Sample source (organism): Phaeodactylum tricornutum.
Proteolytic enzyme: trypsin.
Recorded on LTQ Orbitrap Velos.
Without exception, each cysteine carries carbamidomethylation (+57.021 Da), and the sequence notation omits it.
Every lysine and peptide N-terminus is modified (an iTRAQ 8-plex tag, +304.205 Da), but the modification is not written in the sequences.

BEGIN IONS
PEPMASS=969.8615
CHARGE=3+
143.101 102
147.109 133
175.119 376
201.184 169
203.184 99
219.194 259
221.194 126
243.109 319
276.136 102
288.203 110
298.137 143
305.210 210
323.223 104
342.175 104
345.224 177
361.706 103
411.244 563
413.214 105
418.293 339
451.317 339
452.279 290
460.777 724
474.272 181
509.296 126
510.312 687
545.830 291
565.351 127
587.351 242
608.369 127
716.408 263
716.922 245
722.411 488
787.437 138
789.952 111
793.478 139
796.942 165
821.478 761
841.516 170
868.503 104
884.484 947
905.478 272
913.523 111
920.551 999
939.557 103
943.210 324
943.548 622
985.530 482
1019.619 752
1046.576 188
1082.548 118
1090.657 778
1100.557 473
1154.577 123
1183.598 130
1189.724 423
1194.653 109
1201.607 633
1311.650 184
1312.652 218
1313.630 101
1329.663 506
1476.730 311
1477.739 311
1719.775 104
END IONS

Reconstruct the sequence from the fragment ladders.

A precursor at m/z 969.8615 with charge 3+ means a neutral mass of 2906.563 Da.

y series read C-terminus first; origin at water plus a proton (19.018):
y1 175.119: +156.101 = R
y3 345.224: +170.105 = a gap that could be A + V, or G + L/I
y4 474.272: +129.048 = E
y5 587.351: +113.079 = L/I
y7 787.437: +200.086 = a gap that could be A + E
y8 884.484: +97.047 = P
y9 985.530: +101.046 = T
y10 1100.557: +115.027 = D
y11 1201.607: +101.050 = T
y12 1329.663: +128.056 = Q
y13 1476.730: +147.067 = F
Intact peptide (MH+) less the final y ion: 1430.84 = an unassigned stretch

b series, N-terminal end first, starting from the mass of a proton (1.007):
b1 452.279: +451.272 = F with the terminal +304.21
b? 608.369: +156.090 = a gap that could be R, or G + V
b? 722.411: +114.042 = N
b? 821.478: +99.067 = V
b? 920.551: +99.073 = V
b? 1019.619: +99.068 = V
b? 1090.657: +71.038 = A
b? 1189.724: +99.067 = V

The complement of y 1476.730 lies 242.12 from b 1189.724: a gap that could be E + L/I

The steps fix F<gap 156.090>NVVVAV<gap 242.12>FQTDTP<gap 200.086>LE<gap 170.105>R, where a mass stands for residues that they leave open. Read L as L or I.

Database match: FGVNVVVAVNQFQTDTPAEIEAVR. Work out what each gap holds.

Gap 156.090 -> GV (156.090)
Gap 242.12 -> NQ (242.102)
Gap 200.086 -> AE (200.080)
Gap 170.105 -> AV (170.106)
Calculated mass 2906.544 Da; observed 2906.563 Da.

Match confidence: secure
Matched peaks:
y1 175.119
internal NQ 243.109
internal QF 276.136
internal PAE 298.137
whole tag 305.210
internal VNQ 342.175
y3 345.224
internal AVNQ 413.214
b1 452.279
y4 474.272
y5 587.351
b3 608.369
b4 722.411
y7 787.437
b5 821.478
y8 884.484
b6 920.551
y9 985.530
b7 1019.619
y10-H2O 1082.548
b8 1090.657
y10 1100.557
y11-H2O 1183.598
b9 1189.724
y11 1201.607
y12-H2O 1311.650
y12-H2O M+1 1312.652
y12 1329.663
y13 1476.730
y13 M+1 1477.739